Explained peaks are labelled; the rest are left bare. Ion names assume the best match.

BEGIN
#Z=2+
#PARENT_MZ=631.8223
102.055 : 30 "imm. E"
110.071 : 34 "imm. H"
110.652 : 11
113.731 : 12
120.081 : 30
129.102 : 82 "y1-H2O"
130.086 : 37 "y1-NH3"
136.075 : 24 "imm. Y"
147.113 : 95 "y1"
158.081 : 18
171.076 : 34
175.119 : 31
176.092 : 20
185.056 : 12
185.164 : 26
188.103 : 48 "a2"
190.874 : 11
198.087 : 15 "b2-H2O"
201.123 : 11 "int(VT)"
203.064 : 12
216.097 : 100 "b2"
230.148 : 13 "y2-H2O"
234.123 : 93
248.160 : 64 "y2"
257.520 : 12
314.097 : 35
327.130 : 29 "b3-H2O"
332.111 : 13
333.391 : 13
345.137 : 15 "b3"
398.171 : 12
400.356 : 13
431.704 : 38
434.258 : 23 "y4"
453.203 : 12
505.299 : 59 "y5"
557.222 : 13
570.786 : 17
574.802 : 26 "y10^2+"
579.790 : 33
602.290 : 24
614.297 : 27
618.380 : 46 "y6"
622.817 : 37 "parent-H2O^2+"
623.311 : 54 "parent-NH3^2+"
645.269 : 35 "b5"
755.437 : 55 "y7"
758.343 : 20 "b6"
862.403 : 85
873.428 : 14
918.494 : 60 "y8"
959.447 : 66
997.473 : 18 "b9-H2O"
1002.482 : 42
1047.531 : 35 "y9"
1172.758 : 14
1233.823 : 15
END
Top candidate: NTEYHIASVTK
Match confidence: 0.99
Neutral mass: 1261.630 Da | Order taken from the database: S8-V9

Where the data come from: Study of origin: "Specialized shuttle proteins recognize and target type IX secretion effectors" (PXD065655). This sample is of Flavobacterium johnsoniae origin. Sample details: strain: CJ1827 (streptomycin-resistant derivative of ATCC 17061); material: cell lysate; medium: Casitone Yeast Extract (CYE); extract: anti-GFP co-immunoprecipitation after DSSO cross-linking. Peptides were produced with trypsin as the protease. The experiment used Q Exactive Plus as its mass spectrometer. Where isotope peaks gave a fragment's charge, it was converted to its singly charged m/z.